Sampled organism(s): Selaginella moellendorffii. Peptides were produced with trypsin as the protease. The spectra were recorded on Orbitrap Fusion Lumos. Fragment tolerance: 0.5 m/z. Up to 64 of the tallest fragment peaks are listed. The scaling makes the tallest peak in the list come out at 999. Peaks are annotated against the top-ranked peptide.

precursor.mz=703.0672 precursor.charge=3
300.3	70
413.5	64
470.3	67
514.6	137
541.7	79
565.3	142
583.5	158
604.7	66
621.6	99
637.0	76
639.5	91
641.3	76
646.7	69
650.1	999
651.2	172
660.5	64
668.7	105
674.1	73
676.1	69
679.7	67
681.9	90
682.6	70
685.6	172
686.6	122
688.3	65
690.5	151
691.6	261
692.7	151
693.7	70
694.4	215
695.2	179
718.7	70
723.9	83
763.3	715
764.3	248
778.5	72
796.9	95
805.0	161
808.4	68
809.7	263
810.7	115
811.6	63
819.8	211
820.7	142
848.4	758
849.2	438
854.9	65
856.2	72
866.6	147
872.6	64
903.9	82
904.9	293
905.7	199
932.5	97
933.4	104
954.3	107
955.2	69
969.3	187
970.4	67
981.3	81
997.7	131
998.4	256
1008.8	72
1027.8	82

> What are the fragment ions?
300.3	b3
413.5	b4
470.3	b5
514.6	y9++
583.5	b6
621.6	y11++
650.1	y12++
718.7	b14-H2O++
763.3	y14++
809.7	b8
810.7	b8 M+1
819.8	y15++
848.4	y16++
866.6	b9
904.9	y17++
969.3	y18++
981.3	b19++
997.7	y19++
1027.8	y9

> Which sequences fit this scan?
1. LGELGIILGLTPM[Oxidation]EIGTVHK [very high, 99%]